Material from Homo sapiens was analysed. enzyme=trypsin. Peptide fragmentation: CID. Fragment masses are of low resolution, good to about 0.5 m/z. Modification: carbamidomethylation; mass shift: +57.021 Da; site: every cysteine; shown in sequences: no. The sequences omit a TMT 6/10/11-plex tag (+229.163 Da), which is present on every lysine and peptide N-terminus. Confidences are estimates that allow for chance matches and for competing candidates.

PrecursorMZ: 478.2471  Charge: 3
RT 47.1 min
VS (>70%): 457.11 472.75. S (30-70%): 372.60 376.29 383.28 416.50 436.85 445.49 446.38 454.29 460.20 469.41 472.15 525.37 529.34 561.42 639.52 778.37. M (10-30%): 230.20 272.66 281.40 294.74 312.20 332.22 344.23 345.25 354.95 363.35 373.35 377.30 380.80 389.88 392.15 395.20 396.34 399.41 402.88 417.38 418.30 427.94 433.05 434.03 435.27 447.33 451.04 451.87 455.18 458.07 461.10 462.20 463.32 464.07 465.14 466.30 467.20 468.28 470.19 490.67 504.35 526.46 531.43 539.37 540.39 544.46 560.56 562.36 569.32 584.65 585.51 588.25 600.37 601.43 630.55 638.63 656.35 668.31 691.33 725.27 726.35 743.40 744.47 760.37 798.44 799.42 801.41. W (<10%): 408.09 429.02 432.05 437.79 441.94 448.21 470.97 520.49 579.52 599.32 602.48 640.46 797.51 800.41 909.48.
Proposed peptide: EQDAAQTDGLR [probable]
Error: +2.6 ppm
Matched intensity: 14%
Cleavages seen: 5 of 10
Protein: Synaptopodin-2 (SYNPO2, Q9UMS6)
Neutral mass: 1431.719 Da
Peaks accounted for: {"y5++": 281.40, "b5++": 372.60, "y7++": 380.80, "y8++": 416.50, "b6++": 436.85, "y4+": 460.20, "y4+ M+1": 461.10, "y5+": 561.42, "y5+ M+1": 562.36, "y7+": 760.37}